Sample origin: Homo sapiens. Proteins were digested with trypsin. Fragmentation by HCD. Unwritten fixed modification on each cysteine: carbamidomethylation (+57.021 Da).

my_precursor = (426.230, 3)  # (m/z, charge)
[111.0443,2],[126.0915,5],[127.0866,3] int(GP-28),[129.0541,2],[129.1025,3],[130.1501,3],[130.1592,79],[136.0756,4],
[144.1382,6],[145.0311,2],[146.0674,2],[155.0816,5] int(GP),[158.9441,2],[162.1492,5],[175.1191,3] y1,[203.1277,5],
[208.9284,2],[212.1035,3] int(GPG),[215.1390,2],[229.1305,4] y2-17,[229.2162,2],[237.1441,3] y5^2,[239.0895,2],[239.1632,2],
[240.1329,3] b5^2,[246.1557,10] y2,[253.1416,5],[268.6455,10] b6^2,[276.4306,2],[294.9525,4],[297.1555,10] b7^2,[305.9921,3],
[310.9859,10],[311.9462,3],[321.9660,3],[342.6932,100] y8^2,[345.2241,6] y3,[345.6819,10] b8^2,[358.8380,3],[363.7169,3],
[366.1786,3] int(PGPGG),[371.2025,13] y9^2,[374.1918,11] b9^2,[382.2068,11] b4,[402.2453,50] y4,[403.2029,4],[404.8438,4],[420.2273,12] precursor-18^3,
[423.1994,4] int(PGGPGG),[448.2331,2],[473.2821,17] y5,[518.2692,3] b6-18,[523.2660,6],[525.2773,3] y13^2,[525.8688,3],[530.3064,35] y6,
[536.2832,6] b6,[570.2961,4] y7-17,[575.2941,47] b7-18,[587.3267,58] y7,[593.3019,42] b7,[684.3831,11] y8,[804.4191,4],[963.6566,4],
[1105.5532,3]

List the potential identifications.
[+42.0106]-KGPGPGGPGGAGVAR (0.99)

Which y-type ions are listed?
y1, y2, y3, y4, y5, y6, y7, y8, y9 and y13.